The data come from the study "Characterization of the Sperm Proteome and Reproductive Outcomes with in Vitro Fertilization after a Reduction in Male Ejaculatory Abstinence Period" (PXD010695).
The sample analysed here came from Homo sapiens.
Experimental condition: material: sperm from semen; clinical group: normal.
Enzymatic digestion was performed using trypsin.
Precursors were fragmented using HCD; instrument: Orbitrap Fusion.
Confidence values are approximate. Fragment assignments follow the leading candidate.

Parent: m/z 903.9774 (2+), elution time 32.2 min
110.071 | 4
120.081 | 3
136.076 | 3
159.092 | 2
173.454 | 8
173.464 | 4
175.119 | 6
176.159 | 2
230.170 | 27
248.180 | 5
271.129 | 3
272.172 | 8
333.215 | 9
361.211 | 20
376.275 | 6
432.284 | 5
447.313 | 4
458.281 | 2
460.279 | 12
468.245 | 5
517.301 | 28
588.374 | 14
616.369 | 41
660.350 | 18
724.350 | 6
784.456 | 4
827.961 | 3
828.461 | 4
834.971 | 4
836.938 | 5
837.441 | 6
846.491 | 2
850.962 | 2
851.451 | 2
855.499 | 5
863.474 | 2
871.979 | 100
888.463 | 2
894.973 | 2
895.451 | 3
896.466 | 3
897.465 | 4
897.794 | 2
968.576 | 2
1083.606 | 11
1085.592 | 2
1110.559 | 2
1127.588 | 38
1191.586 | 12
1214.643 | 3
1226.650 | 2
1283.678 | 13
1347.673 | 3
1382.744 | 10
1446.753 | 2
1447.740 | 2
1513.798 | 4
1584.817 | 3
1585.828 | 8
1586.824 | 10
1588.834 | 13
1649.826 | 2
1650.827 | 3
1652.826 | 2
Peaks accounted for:
871.979  precursor-CH4SO²⁺
616.369  b4
1127.588  y11-CH4SO
517.301  b3
230.170  whole tag
361.211  b1
660.350  y6-CH4SO
588.374  a4
1283.678  y13-CH4SO
460.279  b2
1191.586  y11
1083.606  b9
1382.744  y14-CH4SO
333.215  a1
175.119  y1
724.350  y6
468.245  int. PAALD
432.284  a2
855.499  b7
784.456  b6
1347.673  y13
1214.643  b10
1226.650  y12-CH4SO
894.973  precursor-H2O²⁺
1446.753  y14
968.576  b8
888.463  y8-CH4SO
ID: (tmt)-MVGVPAALDMM(ox)LTGR
Reliability: 90%
Not ruled out: (tmt)-MVGVPAALDM(ox)MLTGR (10%)
Theoretical neutral mass: 1805.9405 Da
Error: -0.1 ppm
Matched intensity: 74%